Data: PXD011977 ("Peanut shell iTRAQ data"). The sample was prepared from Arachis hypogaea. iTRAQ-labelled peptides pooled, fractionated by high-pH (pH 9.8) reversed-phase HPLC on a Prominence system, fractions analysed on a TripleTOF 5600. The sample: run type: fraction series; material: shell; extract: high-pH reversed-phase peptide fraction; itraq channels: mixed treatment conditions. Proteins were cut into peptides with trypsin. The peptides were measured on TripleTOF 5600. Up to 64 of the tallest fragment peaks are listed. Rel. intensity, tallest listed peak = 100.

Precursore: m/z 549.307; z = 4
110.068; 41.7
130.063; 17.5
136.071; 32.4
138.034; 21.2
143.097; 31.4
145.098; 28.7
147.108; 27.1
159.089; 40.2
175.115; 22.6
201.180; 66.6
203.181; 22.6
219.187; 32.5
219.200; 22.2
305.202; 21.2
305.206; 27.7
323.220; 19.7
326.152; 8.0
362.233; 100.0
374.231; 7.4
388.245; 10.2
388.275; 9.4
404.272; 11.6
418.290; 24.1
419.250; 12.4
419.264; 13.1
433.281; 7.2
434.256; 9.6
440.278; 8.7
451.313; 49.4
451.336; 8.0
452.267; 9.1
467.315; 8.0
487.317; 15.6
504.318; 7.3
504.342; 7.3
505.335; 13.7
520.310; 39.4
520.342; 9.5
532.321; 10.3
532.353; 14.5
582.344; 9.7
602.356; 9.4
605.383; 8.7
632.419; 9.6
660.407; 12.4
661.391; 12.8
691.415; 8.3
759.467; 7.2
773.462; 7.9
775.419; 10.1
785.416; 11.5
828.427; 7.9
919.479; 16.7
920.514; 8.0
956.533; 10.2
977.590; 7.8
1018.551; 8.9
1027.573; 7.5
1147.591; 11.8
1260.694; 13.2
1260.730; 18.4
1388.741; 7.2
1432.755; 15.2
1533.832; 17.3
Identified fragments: 451.31 -> y1 +K[iTRAQ8plex], 602.36 -> y7++, 1260.73 -> y8 +G, 1432.76 -> y10 +GD, 1533.83 -> y11 +T, 362.23 -> b1 +[iTRAQ8plex]-G, 661.39 -> b3 +WL, 520.31 -> a2, 159.09 -> immonium W
Putative peptide: [iTRAQ8plex]-GWLTGDGPQEELRK[iTRAQ8plex]
Chance of being right: 0.90
Modifications: an iTRAQ 8-plex tag on the N-terminus and an iTRAQ 8-plex tag on K14
Elemental formula: C83[13C]14H156N26[15N]2O29
Theoretical neutral mass: 2193.2003 Da
Share of listed intensity explained: 26%
Bonds covered: 6 of 13
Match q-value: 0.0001
From protein: Acyl-coenzyme A oxidase (Ahy_A03g015158, A0A445DZS7)
Neutral mass: 2193.199 Da